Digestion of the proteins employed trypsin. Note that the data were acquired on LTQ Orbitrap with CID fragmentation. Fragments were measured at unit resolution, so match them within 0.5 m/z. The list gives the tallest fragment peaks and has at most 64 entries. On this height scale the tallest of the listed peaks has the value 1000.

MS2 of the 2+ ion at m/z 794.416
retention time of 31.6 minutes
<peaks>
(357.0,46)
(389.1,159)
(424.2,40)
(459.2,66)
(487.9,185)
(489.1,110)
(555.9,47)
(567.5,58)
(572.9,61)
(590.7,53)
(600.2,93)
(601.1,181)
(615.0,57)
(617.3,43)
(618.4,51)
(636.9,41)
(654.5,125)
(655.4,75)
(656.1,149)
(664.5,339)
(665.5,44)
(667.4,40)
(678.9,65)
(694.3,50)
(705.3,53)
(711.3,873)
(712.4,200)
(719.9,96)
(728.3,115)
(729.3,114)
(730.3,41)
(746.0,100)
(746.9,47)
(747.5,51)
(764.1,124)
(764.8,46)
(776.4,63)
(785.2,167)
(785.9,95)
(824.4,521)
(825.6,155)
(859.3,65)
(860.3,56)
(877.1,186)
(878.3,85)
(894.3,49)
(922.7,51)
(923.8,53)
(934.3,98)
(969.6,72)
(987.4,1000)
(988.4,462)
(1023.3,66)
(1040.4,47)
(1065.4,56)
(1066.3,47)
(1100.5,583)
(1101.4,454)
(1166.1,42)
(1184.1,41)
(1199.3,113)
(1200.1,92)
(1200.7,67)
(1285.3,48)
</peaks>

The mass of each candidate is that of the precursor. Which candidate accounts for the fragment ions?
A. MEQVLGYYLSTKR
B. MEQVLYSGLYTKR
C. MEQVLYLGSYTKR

The answer is C. Matched b and y ions: 11 for A, 14 for B and 18 for C.

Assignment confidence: 99%
Peak labels: 654.5 [y5], 711.3 [y6], 824.4 [y7], 987.4 [y8], 1100.5 [y9], 600.2 [y10(2+)], 664.5 [y11(2+)], 389.1 [b3], 487.9 [b4], 601.1 [b5], 764.1 [b6], 877.1 [b7], 934.3 [b8], 694.3 [y6-17], 719.9 [y12-18(2+)], 859.3 [b7-18], 785.2 [parent-18(2+)], 712.4 [y6 M+1], 825.6 [y7 M+1], 988.4 [y8 M+1], 1101.4 [y9 M+1]